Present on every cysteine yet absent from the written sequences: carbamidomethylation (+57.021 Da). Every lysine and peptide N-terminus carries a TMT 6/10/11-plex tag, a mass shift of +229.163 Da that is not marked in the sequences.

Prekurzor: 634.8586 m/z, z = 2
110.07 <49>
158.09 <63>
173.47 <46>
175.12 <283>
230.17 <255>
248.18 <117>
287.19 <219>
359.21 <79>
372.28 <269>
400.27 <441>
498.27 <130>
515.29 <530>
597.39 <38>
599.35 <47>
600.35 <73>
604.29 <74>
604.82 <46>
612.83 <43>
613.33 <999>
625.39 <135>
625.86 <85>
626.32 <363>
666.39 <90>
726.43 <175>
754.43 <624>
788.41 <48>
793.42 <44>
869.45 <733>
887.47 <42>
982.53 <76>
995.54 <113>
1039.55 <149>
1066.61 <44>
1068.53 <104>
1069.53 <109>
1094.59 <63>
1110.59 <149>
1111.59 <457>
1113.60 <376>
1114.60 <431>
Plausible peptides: {"GLPQEPSGVR": "very high, 99%"}
Modified residues: only the fixed ones
Theoretical neutral mass: 1267.7087 Da
Error: -4.8 ppm
Explained intensity: 57%
Protein match: Putative paired amphipathic helix protein (CTHT_0054930, G0SBV5)
Species: Chaetomium thermophilum
Order not shown by the fragments: P3-Q4, P6-G8
Labelled peaks:
y1: 175.12
y5: 515.29
y8: 869.45
y9: 982.53
b1: 287.19
b2: 400.27
b4: 625.39
b5: 754.43
b8: 995.54
b9: 1094.59
y1-17: 158.09
y5-17: 498.27
y6-18: 626.32
a2: 372.28
a4: 597.39
a5: 726.43
a9: 1066.61
precursor-18^2: 625.86
cleaved tag: 230.17

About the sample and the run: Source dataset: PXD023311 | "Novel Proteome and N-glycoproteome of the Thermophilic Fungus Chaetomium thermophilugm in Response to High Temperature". The sample was obtained from Thermochaetoides thermophila. Digestion protease: trypsin. Note that the data were acquired on Q Exactive Plus with HCD fragmentation.